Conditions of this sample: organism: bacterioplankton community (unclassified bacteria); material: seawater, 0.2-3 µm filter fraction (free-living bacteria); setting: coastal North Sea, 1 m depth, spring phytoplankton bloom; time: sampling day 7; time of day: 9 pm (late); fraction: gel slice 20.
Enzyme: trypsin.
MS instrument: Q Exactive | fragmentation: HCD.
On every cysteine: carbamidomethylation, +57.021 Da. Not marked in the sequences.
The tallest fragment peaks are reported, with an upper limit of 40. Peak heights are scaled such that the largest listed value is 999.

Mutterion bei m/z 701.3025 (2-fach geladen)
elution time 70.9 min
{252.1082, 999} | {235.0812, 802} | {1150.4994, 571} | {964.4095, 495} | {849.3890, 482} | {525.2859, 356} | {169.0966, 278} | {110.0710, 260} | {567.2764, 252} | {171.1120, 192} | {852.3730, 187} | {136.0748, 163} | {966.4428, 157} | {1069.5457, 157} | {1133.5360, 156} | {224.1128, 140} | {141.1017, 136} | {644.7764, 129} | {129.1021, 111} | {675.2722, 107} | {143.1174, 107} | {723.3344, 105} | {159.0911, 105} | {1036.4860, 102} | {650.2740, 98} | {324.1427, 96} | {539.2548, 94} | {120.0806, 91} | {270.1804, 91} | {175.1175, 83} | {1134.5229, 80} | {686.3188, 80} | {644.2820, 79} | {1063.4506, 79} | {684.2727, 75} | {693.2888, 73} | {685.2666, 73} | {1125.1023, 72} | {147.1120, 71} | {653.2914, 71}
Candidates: {"NHWDYFYNRS": "99%"}
Modified residues: none
Elemental formula: C65H80N18O18
Precursor mass error: +0.5 ppm
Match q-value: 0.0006
Precursor neutral mass: 1400.590 Da
Stretches of unproven order: Y7-S10
Fragment matches: 110.0710 [imm H], 120.0806 [imm F], 136.0748 [imm Y], 159.0911 [imm W], 224.1128 [a2], 235.0812 [b2-NH3], 252.1082 [b2], 324.1427 [int HW], 539.2548 [y4], 644.2820 [y9++], 686.3188 [y5], 849.3890 [y6], 964.4095 [y7], 1150.4994 [y8]